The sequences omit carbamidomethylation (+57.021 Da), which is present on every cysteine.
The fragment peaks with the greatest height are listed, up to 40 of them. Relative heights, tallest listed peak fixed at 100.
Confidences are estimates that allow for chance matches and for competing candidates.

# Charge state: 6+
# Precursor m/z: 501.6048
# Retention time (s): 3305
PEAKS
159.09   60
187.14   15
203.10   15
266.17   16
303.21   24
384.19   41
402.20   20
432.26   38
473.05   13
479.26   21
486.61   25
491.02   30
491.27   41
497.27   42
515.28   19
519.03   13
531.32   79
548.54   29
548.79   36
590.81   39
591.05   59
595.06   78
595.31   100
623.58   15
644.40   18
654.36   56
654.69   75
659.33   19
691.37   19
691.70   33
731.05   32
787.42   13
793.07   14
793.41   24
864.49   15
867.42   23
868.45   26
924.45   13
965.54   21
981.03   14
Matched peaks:
  303.21 y2 +KR
  432.26 y3 +E
  531.32 y4 +V
  266.17 y4++
  644.40 y5 +I
  864.49 y7 +GY
  965.54 y8 +T
  486.61 y13+++
  868.45 y15++ +YD
  981.03 y17++ +PK
  654.36 y17+++
  731.05 y19+++ +TE
  793.07 y20+++ +W
  402.20 b4
  515.28 b5 +L
  384.19 b4-H2O
  497.27 b5-H2O
  159.09 imm(W)
  654.69 y17+++ iso1
  793.41 y20+++ iso1
Best hit: NSVTLIWTEPKYDGGHKLTGYIVEKR
Reliability: 99%
Close rivals: -
Formula: C137H214N36O40 | Backbone bonds with an ion: 13 of 25 | Species: Mus musculus | Neutral mass: 3003.585 Da | Stretches of unproven order: N1-T4, T8-E9, P10-K11, Y12-D13, G14-L18, G20-Y21, K25-R26

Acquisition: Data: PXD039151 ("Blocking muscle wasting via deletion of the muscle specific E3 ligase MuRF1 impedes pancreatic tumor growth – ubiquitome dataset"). Sample species: Mus musculus. Tibialis anterior muscles pooled per group (3-6 mice), proteins extracted and trypsin digested, diGly (K-ε-GG) peptides enriched with the PTMScan Ubiquitin Remnant Motif kit, LC-MS/MS on Orbitrap Fusion Lumos. The peptides come from proteins digested with trypsin. Acquisition: HCD on Orbitrap Fusion Lumos.